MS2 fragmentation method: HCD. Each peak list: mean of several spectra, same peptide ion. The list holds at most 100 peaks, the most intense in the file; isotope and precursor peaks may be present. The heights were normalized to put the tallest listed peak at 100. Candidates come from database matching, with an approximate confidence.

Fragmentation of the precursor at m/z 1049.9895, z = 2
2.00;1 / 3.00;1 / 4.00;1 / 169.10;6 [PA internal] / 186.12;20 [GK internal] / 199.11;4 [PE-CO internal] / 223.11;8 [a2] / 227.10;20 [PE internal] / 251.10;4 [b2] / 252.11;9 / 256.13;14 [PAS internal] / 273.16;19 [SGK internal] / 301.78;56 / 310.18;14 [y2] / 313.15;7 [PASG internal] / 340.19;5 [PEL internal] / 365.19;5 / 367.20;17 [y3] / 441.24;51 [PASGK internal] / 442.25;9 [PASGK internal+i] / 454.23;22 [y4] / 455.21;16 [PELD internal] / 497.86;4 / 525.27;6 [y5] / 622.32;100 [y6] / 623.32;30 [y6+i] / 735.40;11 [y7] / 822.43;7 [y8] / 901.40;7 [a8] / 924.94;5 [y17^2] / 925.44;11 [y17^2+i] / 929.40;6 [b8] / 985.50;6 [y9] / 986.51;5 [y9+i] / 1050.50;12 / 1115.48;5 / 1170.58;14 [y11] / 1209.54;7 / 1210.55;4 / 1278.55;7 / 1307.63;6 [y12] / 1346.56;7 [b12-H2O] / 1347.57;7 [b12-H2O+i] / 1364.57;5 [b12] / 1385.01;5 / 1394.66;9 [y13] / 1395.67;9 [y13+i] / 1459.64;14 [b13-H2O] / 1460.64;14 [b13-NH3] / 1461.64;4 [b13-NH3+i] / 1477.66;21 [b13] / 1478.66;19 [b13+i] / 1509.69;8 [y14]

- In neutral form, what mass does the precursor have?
  That works out to 2097.964 Da: (m/z − 1.00728) × 2.

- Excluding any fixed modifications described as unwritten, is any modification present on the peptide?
  Modifications to report: none.

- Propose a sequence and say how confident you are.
  YSPELDSHGQYSLPASGKY (very strong)

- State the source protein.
  Inhibitor of g-type lysozyme (pliG, P76002), residues 89 to 107.

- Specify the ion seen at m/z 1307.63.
  m/z 1307.63 = y12; the last 12 residues (HGQYSLPASGKY), charge 1+.

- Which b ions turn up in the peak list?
  b2, b8, b12 and b13.

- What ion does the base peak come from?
  The m/z 622.32 peak is y6, meaning the last 6 residues (PASGKY), charge 1+.